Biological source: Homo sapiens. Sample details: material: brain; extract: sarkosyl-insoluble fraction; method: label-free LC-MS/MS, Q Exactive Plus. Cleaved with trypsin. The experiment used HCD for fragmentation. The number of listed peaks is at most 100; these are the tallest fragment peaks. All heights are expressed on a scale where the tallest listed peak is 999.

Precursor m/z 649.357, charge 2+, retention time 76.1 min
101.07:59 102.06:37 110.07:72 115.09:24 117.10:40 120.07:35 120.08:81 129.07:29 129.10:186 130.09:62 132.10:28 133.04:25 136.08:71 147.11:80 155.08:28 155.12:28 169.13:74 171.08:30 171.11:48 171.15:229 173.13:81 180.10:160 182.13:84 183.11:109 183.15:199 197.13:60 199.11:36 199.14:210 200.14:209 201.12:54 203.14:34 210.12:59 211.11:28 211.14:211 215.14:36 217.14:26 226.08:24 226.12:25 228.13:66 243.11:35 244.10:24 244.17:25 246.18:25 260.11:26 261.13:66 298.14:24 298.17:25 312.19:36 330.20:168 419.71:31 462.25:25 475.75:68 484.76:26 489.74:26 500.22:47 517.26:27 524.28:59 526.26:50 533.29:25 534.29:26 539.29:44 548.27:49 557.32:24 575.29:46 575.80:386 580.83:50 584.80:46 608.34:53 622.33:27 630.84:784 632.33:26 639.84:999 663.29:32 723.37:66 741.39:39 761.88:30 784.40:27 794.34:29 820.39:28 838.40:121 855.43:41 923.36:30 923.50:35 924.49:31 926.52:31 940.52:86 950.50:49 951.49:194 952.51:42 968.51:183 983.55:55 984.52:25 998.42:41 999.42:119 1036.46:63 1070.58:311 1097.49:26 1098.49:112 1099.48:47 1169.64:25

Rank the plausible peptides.
QVSGPERTIPIT
Certainty: 99%

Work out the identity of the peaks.
101.07 [a1]; 102.06 [y1-H2O]; 120.07 [y1]; 200.14 [a2]; 210.12 [b2-H2O]; 211.11 [b2-NH3]; 215.14 [y2-H2O]; 228.13 [b2]; 298.14 [b3-NH3]; 312.19 [y3-H2O]; 330.20 [y3]; 475.75 [b9-H2O^2]; 484.76 [b9^2]; 524.28 [b10-H2O^2]; 533.29 [b10^2]; 580.83 [b11-H2O^2]; 838.40 [b8-NH3]; 855.43 [b8]; 926.52 [y8]; 940.52 [a9]; 950.50 [b9-H2O]; 951.49 [b9-NH3]; 968.51 [b9]; 983.55 [y9]; 1070.58 [y10]; 1169.64 [y11]

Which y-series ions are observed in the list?
y1, y3, y8, y9, y10 and y11.

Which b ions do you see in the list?
b2, b8, b9 and b10.